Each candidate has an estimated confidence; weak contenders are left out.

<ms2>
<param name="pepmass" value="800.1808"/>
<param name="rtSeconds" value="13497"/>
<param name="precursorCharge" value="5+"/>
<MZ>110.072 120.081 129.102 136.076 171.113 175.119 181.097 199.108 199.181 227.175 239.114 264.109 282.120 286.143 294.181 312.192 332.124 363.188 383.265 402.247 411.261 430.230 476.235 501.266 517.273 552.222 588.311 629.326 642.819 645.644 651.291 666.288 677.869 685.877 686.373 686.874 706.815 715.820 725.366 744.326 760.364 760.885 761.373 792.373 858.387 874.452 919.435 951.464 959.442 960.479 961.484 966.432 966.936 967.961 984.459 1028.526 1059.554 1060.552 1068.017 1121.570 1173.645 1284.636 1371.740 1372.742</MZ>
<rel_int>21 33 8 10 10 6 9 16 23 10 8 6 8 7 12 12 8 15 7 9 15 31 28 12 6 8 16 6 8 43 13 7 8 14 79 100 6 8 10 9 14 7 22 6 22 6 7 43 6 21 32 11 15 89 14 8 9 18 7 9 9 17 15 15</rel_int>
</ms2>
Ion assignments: y1 +R 175.119, y3 +NL 402.247, y4 +D 517.273, y5 +A 588.311, y6 +H 725.366, y6^2 363.188, y8 +PE 951.464, y8^2 476.235, y10 +GI 1121.570, y11 +Y 1284.636, y11^2 642.819, y13^2 +HV 760.885, y16^2 +GME 919.435, y17^2 +P 967.961, y17^3 645.644, y19^2 +SL 1068.017, y20^3 +F 761.373, b2 +[Carbamyl]-TH 282.120, b12^2 666.288, b13^2 +V 715.820, b14^2 +G 744.326, b16^2 +LD 858.387, b26^3 959.442, y5-NH3^2 286.143, b2-H2O 264.109, b13-H2O^2 706.815, b18-H2O^2 966.432, internal-GL 171.113, internal-PGMEH 552.222, internal-PGMEHV 651.291, H immonium 110.072, F immonium 120.081, Y immonium 136.076, b18-H2O^2 isotope 966.936
Suggested sequence: [Carbamyl]-THSDSKPYGPMSVGLDFSLPGMEHVYGIPEHADNLR
Est. probability: 0.90
PTMs: carbamylation on the N-terminus
Precursor mass error: +2.6 ppm
Explained intensity: 50%
Backbone bonds with an ion: 17 of 35
Source protein: Neutral alpha-glucosidase AB (GANAB, Q14697)
Taxon: Homo sapiens
Observed mass: 3995.868 Da
Order taken from the database: T1-H2, S3-S12, L15-D16, S18-L19, G21-E23, H24-V25, G27-I28, P29-E30, N34-L35

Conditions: The origin of the sample is Homo sapiens. Sample conditions: material: cell line; strain: KURAMOCHI. Protease used: trypsin. Precursor fragmentation: HCD.